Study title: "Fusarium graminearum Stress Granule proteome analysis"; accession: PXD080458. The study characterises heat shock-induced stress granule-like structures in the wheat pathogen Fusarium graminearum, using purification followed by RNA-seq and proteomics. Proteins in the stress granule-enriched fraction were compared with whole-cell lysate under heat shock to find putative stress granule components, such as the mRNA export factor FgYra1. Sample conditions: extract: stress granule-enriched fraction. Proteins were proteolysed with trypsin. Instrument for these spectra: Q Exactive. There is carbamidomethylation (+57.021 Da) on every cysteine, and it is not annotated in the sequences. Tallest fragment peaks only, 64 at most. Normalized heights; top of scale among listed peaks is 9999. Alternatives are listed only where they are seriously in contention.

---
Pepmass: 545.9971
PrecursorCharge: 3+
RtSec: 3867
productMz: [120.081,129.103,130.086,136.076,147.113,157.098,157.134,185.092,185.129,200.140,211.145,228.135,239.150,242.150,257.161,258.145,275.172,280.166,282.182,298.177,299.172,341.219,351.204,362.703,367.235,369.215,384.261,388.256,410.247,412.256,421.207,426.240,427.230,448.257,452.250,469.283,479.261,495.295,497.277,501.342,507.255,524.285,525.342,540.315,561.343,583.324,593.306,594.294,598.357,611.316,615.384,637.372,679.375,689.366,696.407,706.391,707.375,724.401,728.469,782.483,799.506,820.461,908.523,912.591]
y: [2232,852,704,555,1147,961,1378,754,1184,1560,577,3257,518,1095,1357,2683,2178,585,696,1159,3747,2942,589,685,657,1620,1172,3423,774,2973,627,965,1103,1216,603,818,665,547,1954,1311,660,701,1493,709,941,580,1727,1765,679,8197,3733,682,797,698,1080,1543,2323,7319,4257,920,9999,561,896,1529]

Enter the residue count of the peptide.
A total of 16 residues.

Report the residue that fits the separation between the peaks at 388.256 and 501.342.
The gap is 113.086, which matches leucine or isoleucine (L/I), residue mass 113.084.

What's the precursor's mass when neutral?
It comes to 1634.969 Da, via (m/z − 1.00728) × 3.

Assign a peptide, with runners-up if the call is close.
1) SPLAGANLLALNILQK 99%

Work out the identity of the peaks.
147.11 y1 | 275.17 y2 | 388.26 y3 | 501.34 y4 | 615.38 y5 | 728.47 y6 | 799.51 y7 | 912.59 y8 | 185.09 b2 | 298.18 b3 | 369.22 b4 | 426.24 b5 | 497.28 b6 | 611.32 b7 | 724.40 b8 | 908.52 b10 | 129.10 y1-H2O | 130.09 y1-NH3 | 257.16 y2-H2O | 258.15 y2-NH3 | 598.36 y5-NH3 | 782.48 y7-NH3 | 280.17 b3-H2O | 351.20 b4-H2O | 479.26 b6-H2O | 593.31 b7-H2O | 594.29 b7-NH3 | 706.39 b8-H2O | 707.38 b8-NH3 | 820.46 b9-NH3 | 157.10 a2 | 341.22 a4 | 583.32 a7 | 696.41 a8 | 157.13 internal LA-CO | 185.13 internal LA | 200.14 internal NL-CO | 211.15 internal PL | 228.14 internal NL | 242.15 internal LQ | 282.18 internal PLA | 299.17 internal ANL | 412.26 internal ANLL | 524.29 internal PLAGAN

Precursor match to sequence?
Taking 545.9979 as the calculated m/z, the error equals -1.5 ppm.

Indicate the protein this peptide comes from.
DNA mismatch repair protein HSM3 N-terminal domain-containing protein (FUG_LOCUS416555, A0A2H3GBP7, Gibberella zeae), residues 111 to 126.

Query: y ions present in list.
y1, y2, y3, y4, y5, y6, y7 and y8.

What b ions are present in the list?
b2, b3, b4, b5, b6, b7, b8 and b10.